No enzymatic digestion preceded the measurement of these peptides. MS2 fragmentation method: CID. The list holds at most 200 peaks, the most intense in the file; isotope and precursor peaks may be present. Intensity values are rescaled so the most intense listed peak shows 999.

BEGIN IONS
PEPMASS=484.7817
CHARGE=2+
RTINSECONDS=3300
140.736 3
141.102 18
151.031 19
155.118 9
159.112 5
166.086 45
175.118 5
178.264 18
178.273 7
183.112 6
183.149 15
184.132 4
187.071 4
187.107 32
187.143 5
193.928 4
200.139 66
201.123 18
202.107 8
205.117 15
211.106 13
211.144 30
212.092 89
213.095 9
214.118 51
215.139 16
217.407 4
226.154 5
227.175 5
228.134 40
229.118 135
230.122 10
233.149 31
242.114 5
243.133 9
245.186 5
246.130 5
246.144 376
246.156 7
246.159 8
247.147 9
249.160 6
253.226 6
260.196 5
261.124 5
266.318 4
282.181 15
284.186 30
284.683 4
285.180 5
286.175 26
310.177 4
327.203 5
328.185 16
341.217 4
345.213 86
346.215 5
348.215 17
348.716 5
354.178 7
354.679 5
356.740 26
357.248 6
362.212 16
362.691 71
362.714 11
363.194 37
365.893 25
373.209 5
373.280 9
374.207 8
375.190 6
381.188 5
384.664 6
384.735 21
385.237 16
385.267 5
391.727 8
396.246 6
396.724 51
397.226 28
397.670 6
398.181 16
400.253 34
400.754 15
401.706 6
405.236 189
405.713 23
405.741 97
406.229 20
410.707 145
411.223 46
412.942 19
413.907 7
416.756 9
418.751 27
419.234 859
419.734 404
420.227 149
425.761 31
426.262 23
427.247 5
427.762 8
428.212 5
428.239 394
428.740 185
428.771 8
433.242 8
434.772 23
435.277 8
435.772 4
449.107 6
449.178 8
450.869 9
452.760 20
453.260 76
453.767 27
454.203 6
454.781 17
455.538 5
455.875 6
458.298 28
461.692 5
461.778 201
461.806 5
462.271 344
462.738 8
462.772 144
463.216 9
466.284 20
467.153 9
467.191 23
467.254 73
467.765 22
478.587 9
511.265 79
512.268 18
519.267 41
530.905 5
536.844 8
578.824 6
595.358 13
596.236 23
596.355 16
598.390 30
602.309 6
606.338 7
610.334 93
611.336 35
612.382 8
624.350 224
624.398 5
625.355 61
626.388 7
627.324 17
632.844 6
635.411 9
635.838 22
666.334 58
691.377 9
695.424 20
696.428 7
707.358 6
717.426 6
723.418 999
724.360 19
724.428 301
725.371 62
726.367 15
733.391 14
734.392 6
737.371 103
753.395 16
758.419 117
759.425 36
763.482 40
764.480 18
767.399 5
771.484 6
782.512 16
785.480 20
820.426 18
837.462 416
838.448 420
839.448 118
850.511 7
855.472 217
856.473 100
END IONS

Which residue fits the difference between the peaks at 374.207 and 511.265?
Gap 137.058: histidine (H), residue mass 137.059.

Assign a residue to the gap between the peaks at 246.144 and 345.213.
Gap 99.069: valine (V), residue mass 99.068.

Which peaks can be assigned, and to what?
723.418	b6
419.234	b7²⁺
838.448	y7-NH3
837.462	b7
419.734	b7²⁺+i
428.239	y7²⁺
246.144	y2
724.428	b6+i
624.350	b5
855.472	y7
428.740	y7²⁺+i
229.118	y2-NH3
839.448	y7-NH3+i
758.419	y6
856.473	y7+i
610.334	internal PYHIV
345.213	y3
511.265	b4
625.355	b5+i
214.118	internal VN
228.134	y2-H2O
759.425	y6+i
611.336	internal PYHIV+i
211.144	b2
458.298	y4
695.424	a6
512.268	b4+i
820.426	b7-NH3
596.355	a5
362.212	b6²⁺
328.185	y3-NH3
398.181	internal PYH
183.149	a2
595.358	y5
362.714	b6²⁺+i
230.122	y2-NH3+i
247.147	y2+i
374.207	b3
606.338	b5-H2O
696.428	a6+i
327.203	y3-H2O
346.215	y3+i
261.124	internal PY

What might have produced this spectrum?
IPYHIVNI
Probability: 0.99

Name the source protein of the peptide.
Serine--tRNA ligase, cytoplasmic (SARS1, P49591), residues 357 to 364.